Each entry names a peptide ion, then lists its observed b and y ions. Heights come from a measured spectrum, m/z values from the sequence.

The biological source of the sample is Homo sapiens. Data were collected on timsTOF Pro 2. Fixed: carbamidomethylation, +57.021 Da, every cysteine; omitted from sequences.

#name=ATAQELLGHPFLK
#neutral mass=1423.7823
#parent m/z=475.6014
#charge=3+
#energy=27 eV
m/z	интенсивность	отнесение
372.188	53	b4
407.265	33	y3
461.243	100	b9++
462.787	7	y8++
504.318	43	y4
591.338	78	y10++
614.314	22	b6
626.856	40	y11++
641.377	30	y5
698.398	37	y6
727.398	59	b7
811.482	30	y7
924.567	31	y8
1053.609	8	y9
$$$$

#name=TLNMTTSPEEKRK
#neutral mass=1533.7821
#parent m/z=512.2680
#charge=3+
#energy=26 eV
m/z	интенсивность	отнесение
329.182	17	b3
393.727	34	y6++
431.309	10	y3
437.243	39	y7++
487.767	21	y8++
538.291	35	y9++
603.811	23	y10++
660.832	100	y11++
662.318	15	b6
689.394	19	y5
717.375	23	y12++
786.447	27	y6
873.479	38	y7
974.527	35	y8
975.445	10	b9
1075.574	23	y9
$$$$

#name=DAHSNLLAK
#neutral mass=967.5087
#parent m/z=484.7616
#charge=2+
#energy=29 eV
m/z	интенсивность	отнесение
218.150	17	y2
324.130	44	b3
331.234	9	y3
411.162	36	b4
444.318	14	y4
525.205	53	b5
558.361	15	y5
638.289	100	b6
645.393	80	y6
751.373	54	b7
782.452	30	y7
822.410	20	b8
853.489	2	y8
$$$$

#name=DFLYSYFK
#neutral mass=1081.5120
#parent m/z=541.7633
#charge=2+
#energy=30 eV
m/z	интенсивность	отнесение
263.103	25	b2
294.181	16	y2
376.187	6	b3
457.245	8	y3
544.277	26	y4
707.340	100	y5
820.424	79	y6
967.492	1	y7
$$$$

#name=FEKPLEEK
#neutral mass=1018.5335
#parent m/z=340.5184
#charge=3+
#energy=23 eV
m/z	интенсивность	отнесение
276.155	42	y2
277.118	34	b2
372.219	31	y6++
405.198	32	y3
405.213	6	b3
502.266	5	b4
518.282	31	y4
615.335	100	y5
615.350	23	b5
744.393	30	b6
$$$$

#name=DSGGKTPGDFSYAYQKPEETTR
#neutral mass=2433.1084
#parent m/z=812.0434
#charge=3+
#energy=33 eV
m/z	интенсивность	отнесение
317.109	74	b4
430.727	73	y7++
481.714	100	b10++
506.257	40	y4
546.252	66	b6
576.288	41	y9++
732.352	62	y6
787.842	45	b15++
815.353	52	b9
860.447	24	y7
944.939	39	y16++
988.506	25	y8
995.463	41	y17++
1049.453	59	b11
1116.532	17	y20++
1151.569	43	y9
1283.554	43	b13
$$$$

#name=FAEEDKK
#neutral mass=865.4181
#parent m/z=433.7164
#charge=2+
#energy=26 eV
m/z	интенсивность	отнесение
275.208	81	y2
348.155	46	b3
390.235	54	y3
477.198	37	b4
519.277	26	y4
592.225	16	b5
648.320	20	y5
719.357	100	y6
720.320	34	b6
$$$$

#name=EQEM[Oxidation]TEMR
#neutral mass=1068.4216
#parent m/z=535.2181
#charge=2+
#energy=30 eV
m/z	интенсивность	отнесение
306.159	71	y2
387.151	33	b3
435.202	40	y3
534.186	42	b4
536.250	81	y4
683.285	47	y5
812.328	100	y6
$$$$